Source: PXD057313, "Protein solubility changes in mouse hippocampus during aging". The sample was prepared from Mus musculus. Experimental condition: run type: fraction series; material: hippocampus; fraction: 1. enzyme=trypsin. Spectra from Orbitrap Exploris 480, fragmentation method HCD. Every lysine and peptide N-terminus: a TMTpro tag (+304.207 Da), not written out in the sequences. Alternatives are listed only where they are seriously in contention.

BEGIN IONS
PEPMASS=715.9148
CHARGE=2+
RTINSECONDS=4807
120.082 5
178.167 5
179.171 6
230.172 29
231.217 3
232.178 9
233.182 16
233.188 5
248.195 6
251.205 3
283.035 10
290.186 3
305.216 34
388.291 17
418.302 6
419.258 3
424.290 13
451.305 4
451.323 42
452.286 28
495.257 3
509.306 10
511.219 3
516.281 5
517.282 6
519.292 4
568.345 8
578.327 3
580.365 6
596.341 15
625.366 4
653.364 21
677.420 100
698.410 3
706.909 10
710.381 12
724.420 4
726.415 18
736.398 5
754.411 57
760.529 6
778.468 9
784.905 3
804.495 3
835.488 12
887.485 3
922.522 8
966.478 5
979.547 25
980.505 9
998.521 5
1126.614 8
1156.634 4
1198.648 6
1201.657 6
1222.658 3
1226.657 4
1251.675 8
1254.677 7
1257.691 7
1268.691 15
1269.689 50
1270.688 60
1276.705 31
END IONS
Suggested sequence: FGSGTPEK
Match confidence: confident
Elemental formula: C52[13C]14H105N11[15N]4O19; Calculated mass: 1429.8062 Da; Matched intensity: 52%; Bond coverage: 7 of 7; Protein: F-actin-uncapping protein LRRC16A (Carmil1, Q6EDY6); Protein positions: 1225-1232
Peaks accounted for:
imm(F): 120.082
intact tag: 305.216
a1: 424.290
y1: 451.323
b1: 452.286
b2: 509.306
a3: 568.345
b3-H2O: 578.327
y2: 580.365
b3: 596.341
a4: 625.366
b4: 653.364
y3: 677.420
prec-H2O++: 706.909
a5: 726.415
b5-H2O: 736.398
b5: 754.411
y4: 778.468
y5: 835.488
y6: 922.522
y7: 979.547
b7: 980.505